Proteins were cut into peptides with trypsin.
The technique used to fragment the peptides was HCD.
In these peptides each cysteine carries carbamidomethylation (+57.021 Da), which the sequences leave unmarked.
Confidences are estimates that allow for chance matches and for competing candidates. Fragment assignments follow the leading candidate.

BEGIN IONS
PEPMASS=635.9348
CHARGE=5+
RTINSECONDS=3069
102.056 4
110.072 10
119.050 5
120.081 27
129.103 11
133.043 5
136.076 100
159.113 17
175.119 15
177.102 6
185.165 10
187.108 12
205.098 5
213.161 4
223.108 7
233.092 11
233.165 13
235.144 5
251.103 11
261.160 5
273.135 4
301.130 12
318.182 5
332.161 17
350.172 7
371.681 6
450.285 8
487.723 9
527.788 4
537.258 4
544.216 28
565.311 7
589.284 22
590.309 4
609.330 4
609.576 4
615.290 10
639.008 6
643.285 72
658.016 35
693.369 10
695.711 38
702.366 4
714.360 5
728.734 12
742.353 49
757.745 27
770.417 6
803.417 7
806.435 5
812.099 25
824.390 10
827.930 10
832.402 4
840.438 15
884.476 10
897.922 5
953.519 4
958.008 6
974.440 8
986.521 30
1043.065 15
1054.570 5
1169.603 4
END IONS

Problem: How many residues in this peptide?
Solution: The peptide is 27 residues long.

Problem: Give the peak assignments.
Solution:
mz,ion
175.119,y(1)+
450.285,y(3)+
565.311,y(4)+
693.369,y(5)+
840.438,y(6)+
953.519,y(7)+
1054.570,y(8)+
527.788,y(8)++
1169.603,y(9)+
770.417,y(12)++
827.930,y(13)++
884.476,y(14)++
958.008,y(15)++
639.008,y(15)+++
986.521,y(16)++
658.016,y(16)+++
1043.065,y(17)++
695.711,y(17)+++
728.734,y(18)+++
757.745,y(19)+++
812.099,y(20)+++
301.130,b(2)+
544.216,b(5)+
643.285,b(6)+
742.353,b(7)+
371.681,b(7)++
974.440,b(9)-H2O+
487.723,b(9)-H2O++
537.258,b(10)-H2O++
273.135,a(2)+
615.290,a(6)+
714.360,a(7)+
159.113,int SV-CO
177.102,int GF-CO
185.165,int VI-CO
187.108,int SV
205.098,int GF
213.161,int VI
223.108,int YS-CO
233.092,int YS-H2O
233.165,int FI-CO
251.103,int YS
261.160,int FI
318.182,int IGF
332.161,int VYS-H2O
350.172,int VYS
110.072,imm. H
120.081,imm. F
136.076,imm. Y

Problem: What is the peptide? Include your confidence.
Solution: HYAGDVVYSVIGFIDKNKDTLFQDFKR
P(correct): 99%

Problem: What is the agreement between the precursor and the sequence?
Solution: By calculation the m/z is 635.9300, which means an error of +7.5 ppm.